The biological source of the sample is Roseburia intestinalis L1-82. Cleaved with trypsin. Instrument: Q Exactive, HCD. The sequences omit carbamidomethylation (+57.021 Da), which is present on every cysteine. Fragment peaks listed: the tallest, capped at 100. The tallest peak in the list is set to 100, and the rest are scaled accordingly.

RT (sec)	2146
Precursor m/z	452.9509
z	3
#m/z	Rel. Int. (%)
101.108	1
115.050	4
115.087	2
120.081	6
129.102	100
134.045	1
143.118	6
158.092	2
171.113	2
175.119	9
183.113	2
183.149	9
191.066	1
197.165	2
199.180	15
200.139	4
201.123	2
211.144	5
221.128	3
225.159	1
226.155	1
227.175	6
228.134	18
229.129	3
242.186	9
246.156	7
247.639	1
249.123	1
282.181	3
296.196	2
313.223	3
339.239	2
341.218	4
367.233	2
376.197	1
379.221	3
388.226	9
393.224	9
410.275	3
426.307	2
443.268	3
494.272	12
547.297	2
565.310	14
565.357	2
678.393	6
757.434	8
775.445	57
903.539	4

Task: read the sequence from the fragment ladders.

The precursor sits at m/z 452.9509 with charge 3+, so the neutral mass is 1355.831 Da.

y-ion ladder, read starting at the C-terminus, from H2O plus a proton (19.018):
y1 175.119: +156.101 = R
y2 246.156: +71.037 = A
y3 393.224: +147.068 = F
y4 494.272: +101.048 = T
y5 565.310: +71.038 = A
y6 678.393: +113.083 = L/I
y7 775.445: +97.052 = P
y8 903.539: +128.094 = K
Going from the last y ion to the whole peptide (MH+): 453.30 = a stretch that the mass alone does not identify

b series from the N-terminal end, starting value H+ (1.007):
b 115.050: +114.043 = perhaps N, or G + G
b 228.134: +113.084 = L/I
b 341.218: +113.084 = L/I

b 341.218 plus y 903.539 differs from the neutral mass plus two protons by 113.09 = L/I

What the steps support is [114.043 Da]LLLKPLATFAR; they leave the rest open. L is written for L/I.

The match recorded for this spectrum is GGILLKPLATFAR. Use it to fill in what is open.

114.043: GG, 114.043 by calculation
Its calculated mass is 1355.829 Da, and the precursor gives 1355.831.

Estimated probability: 0.99
Fragment ions:
175.119: y1
246.156: y2
393.224: y3
494.272: y4
247.639: y4^2
565.310: y5
678.393: y6
775.445: y7
388.226: y7^2
903.539: y8
565.357: y10^2
115.050: b2
228.134: b3
341.218: b4
158.092: y1-NH3
229.129: y2-NH3
376.197: y3-NH3
547.297: y5-H2O
757.434: y7-H2O
379.221: y7-H2O^2
443.268: y8-H2O^2
200.139: a3
313.223: a4
143.118: int. GI-CO
171.113: int. GI
183.149: int. PL-CO
199.180: int. IL-CO
211.144: int. PL
221.128: int. TF-CO
226.155: int. KP
227.175: int. IL
242.186: int. LK
249.123: int. TF
282.181: int. PLA
339.239: int. LKP
410.275: int. KPLA
101.108: K immonium
120.081: F immonium